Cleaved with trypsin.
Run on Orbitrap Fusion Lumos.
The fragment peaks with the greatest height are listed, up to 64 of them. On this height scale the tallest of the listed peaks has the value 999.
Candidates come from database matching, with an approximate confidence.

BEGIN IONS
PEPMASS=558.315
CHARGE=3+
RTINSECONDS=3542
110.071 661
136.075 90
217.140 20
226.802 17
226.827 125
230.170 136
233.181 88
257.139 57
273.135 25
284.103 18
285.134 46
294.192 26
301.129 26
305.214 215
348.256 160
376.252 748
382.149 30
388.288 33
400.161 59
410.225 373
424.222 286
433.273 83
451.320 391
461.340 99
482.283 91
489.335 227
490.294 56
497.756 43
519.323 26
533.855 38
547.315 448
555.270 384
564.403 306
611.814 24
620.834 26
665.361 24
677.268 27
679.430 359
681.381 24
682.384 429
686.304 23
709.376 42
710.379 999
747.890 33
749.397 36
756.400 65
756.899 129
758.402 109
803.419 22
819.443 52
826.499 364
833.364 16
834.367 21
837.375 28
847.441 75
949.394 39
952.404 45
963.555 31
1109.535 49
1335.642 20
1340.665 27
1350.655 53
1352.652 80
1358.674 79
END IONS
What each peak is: 710.379 b4 | 110.071 H immonium | 547.315 b3 | 682.384 a4 | 451.320 y1 | 555.270 b7(2+) | 826.499 y4 | 679.430 y3 | 564.403 y2 | 424.222 b5(2+) | 305.214 whole tag | 482.283 y5(2+) | 136.075 Y immonium | 433.273 b1 | 847.441 b5 | 400.161 internal HFD | 257.139 internal HF-CO | 490.294 b2 | 819.443 a5 | 1109.535 b7 | 285.134 internal HF | 497.756 b6(2+) | 963.555 y5 | 620.834 y8(2+) | 519.323 a3 | 301.129 internal YH | 273.135 internal YH-CO | 611.814 b8(2+)
Assignment: (tmtpro)-QGGYHFDLK(tmtpro)
Estimated confidence: almost certain
Mods: a TMTpro tag on the N-terminus and a TMTpro tag on K9
Elemental formula: C65[13C]14H119N15[15N]4O20
Theoretical neutral mass: 1671.9230 Da
Backbone bonds with an ion: 8 of 8
Observed mass: 1671.923 Da